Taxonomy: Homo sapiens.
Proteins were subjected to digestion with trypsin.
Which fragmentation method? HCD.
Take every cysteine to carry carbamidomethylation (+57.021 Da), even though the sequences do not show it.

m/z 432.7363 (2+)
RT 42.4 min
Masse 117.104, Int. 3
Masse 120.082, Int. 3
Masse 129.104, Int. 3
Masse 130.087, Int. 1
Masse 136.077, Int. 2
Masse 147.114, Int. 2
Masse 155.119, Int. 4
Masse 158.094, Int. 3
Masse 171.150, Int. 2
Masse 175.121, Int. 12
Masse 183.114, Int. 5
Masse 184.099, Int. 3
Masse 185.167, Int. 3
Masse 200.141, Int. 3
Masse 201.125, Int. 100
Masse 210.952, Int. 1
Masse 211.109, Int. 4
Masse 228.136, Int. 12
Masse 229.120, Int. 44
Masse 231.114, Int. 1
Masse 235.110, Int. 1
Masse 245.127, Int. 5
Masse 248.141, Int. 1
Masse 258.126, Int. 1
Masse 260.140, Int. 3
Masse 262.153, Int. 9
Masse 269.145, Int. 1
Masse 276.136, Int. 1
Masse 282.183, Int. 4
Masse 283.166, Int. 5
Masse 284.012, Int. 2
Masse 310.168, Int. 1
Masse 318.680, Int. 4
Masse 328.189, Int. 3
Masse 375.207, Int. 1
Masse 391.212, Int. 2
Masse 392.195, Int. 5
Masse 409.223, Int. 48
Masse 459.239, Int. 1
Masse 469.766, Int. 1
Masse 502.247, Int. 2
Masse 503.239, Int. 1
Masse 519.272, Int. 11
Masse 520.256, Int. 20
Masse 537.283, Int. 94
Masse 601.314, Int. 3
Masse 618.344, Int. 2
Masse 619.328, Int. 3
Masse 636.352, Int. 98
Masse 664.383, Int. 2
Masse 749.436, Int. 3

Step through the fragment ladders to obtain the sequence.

At charge 2+, a precursor m/z of 432.7363 gives a neutral mass of 863.458 Da.

Take water plus a proton (19.018) as the start and read the y series from the C-terminus:
y1 175.121: +156.103 = R
y2 262.153: +87.032 = S
y3 409.223: +147.070 = F
y4 537.283: +128.060 = Q
y5 636.352: +99.069 = V
y6 749.436: +113.084 = L/I
Between the last y ion and the whole peptide (MH+): 115.03 = perhaps D

b ions in order from the N-terminus, measured from a proton (1.007):
b2 229.120: +228.113 = a gap that could be D + L/I, or E + V, or M + P
b3 328.189: +99.069 = V

Result: [115.03 Da]LVQFSR, incomplete where a mass is shown. Each L may be isoleucine.

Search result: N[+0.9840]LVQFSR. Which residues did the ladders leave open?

Gap 115.03 -> N[+0.9840] (115.027)
The peptide's calculated mass is 863.450 Da.

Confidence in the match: confident
Assigned peaks:
mz,ion
175.121,y1 +R
262.153,y2 +S
409.223,y3 +F
537.283,y4 +Q
269.145,y4^2
636.352,y5 +V
318.680,y5^2
749.436,y6 +L
229.120,b2 +N[+0.9840]L
328.189,b3 +V
158.094,y1-NH3
245.127,y2-NH3
391.212,y3-H2O
392.195,y3-NH3
519.272,y4-H2O
520.256,y4-NH3
260.140,y4-H2O^2
618.344,y5-H2O
619.328,y5-NH3
310.168,y5-NH3^2
211.109,b2-H2O
201.125,a2
200.141,internal VQ-CO
228.136,internal VQ
235.110,internal FS
248.141,internal QF-CO
276.136,internal QF
375.207,internal VQF
120.082,Imm-F